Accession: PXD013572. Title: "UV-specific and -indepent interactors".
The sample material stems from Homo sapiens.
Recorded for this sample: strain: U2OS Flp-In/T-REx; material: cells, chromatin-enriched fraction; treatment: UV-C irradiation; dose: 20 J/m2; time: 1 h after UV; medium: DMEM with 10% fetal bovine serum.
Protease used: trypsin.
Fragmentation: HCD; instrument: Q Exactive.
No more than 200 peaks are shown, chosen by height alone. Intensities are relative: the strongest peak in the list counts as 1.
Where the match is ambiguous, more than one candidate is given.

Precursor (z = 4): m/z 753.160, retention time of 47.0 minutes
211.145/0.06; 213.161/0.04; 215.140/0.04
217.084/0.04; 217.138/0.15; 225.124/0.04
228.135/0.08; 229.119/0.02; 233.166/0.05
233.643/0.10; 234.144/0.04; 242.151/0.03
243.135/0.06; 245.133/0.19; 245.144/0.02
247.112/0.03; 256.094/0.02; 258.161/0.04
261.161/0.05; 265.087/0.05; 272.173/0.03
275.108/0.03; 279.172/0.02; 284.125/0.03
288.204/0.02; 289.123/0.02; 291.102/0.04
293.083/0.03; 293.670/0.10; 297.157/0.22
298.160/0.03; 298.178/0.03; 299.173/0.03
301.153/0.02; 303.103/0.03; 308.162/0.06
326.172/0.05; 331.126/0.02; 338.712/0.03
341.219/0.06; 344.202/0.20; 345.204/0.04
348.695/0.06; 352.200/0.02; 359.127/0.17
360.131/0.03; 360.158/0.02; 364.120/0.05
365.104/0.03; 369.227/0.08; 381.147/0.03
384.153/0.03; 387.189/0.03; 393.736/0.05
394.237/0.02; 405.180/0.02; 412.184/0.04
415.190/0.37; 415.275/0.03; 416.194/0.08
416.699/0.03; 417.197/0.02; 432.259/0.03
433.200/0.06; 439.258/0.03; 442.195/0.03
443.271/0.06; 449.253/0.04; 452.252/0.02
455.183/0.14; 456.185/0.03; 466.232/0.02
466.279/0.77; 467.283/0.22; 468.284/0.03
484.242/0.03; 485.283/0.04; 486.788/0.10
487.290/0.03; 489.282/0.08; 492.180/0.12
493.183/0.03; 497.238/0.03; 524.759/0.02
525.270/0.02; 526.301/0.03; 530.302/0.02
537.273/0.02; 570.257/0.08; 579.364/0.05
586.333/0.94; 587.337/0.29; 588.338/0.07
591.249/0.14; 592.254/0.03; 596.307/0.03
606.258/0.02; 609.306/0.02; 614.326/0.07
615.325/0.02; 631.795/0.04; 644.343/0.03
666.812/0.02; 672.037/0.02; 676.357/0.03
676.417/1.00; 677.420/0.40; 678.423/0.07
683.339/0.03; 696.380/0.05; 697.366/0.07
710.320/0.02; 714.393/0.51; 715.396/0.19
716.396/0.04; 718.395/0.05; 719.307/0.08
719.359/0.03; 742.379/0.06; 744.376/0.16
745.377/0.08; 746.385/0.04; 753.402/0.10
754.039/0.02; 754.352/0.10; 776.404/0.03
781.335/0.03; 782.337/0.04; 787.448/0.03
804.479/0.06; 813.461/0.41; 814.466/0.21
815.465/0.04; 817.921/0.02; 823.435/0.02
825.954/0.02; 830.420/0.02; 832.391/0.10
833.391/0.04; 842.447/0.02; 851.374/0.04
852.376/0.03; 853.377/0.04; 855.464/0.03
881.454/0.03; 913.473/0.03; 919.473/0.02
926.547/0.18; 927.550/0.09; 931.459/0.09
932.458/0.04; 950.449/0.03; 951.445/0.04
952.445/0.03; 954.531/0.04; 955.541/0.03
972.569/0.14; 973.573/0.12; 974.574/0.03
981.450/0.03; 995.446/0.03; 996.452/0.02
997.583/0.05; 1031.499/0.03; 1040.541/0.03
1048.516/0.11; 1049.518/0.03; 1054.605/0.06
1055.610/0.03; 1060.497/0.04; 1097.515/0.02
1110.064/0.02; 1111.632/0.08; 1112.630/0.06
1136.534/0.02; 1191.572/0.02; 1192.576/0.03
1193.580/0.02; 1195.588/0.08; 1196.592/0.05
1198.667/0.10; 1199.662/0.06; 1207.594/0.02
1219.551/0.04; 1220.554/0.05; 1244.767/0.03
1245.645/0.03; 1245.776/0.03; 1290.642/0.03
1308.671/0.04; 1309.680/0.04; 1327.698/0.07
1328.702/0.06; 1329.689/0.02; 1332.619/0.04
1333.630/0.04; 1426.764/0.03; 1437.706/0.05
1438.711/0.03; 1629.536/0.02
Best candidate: MLVVSNFQEFLELTLGTDPAQPLPPPR, probability 99%
Explained intensity: 35%; Bonds covered: 17 of 26; From protein: UV-stimulated scaffold protein A (UVSSA, Q2YD98)
Ions assigned: y6 (676.417), y4 (466.279), y6 isotope (677.420), y4 isotope (467.283), int PAQ (297.157), b3 (344.202), b2 (245.133), a2 (217.138), y9 (972.569), y9 isotope (973.573), b9 (1048.516), y9++ (486.788), y4++ (233.643), b10 (1195.588), y3 (369.227), y6 2nd isotope (678.423), y12-H2O++ (614.326), b4 (443.271), y7 (804.479), b12 (1437.706), b10 isotope (1196.592), y5 (579.364), y4-NH3 (449.253), int DPAQ (412.184), b11 (1308.671), b3 isotope (345.204), y4++ isotope (234.144), b11 isotope (1309.680), y4 2nd isotope (468.284), y7-NH3 (787.448), int PAQ isotope (298.160), y2 (272.173), int LGTD (387.189), b9-NH3 (1031.499), y9++ isotope (487.290), a4 (415.275), y6++ (338.712), b12 isotope (1438.711), b9 isotope (1049.518), y9 2nd isotope (974.574), int DPA (284.125), b6 (644.343), int FQE (405.180), int VSN (301.153), b5 (530.302), b8 (919.473), y3-NH3 (352.200)